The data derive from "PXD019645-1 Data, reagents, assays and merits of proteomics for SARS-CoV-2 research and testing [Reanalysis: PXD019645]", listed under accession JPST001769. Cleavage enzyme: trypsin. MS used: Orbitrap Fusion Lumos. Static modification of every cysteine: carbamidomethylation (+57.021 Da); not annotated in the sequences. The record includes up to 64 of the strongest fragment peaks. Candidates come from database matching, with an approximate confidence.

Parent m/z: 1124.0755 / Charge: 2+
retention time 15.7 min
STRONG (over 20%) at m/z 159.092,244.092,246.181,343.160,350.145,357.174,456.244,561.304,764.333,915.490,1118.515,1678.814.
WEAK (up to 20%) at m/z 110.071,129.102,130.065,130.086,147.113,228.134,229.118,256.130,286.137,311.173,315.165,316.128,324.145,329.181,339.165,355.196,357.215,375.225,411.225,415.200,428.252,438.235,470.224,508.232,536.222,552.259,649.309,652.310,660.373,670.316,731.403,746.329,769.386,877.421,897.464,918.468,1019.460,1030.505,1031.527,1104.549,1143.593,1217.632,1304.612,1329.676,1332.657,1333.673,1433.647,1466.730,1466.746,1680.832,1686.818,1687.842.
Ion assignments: 147.113 = y_1, 246.181 = y_2, 375.225 = y_3, 561.304 = y_4, 660.373 = y_5, 731.403 = y_6, 915.490 = y_8, 1030.505 = y_9, 1143.593 = y_10, 1329.676 = y_11, 1466.746 = y_12, 1678.814 = y_14, 229.118 = b_2, 286.137 = b_3, 357.174 = b_4, 456.244 = b_5, 918.468 = b_9, 1104.549 = b_10, 1217.632 = b_11, 1332.657 = b_12, 1686.818 = b_16, 129.102 = y_1-H2O, 130.086 = y_1-NH3, 357.215 = y_3-H2O, 339.165 = b_4-H2O, 438.235 = b_5-H2O, 329.181 = a_4, 428.252 = a_5, 228.134 = GAV internal, 244.092 = DGA internal, 256.130 = PSA internal, 316.128 = WE internal, 324.145 = HW internal, 343.160 = DGAV internal, 350.145 = PDH internal, 355.196 = PSAV internal, 536.222 = PDHW internal, 552.259 = DHWL internal, 649.309 = PDHWL internal, 670.316 = PSAVWE internal, 764.333 = PDHWLD internal, 110.071 = imm(H), 159.092 = imm(W)
Putative IDs:
* IDGAVIPDHWLDPSAVWEVK (confidence 0.99)
PTMs: none; Molecular formula: C105H155N25O30; Calculated monoisotopic mass: 2246.1372 Da; Precursor error: -0.3 ppm; Bond coverage: 16 of 19; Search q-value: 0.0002; Measured neutral mass: 2246.136 Da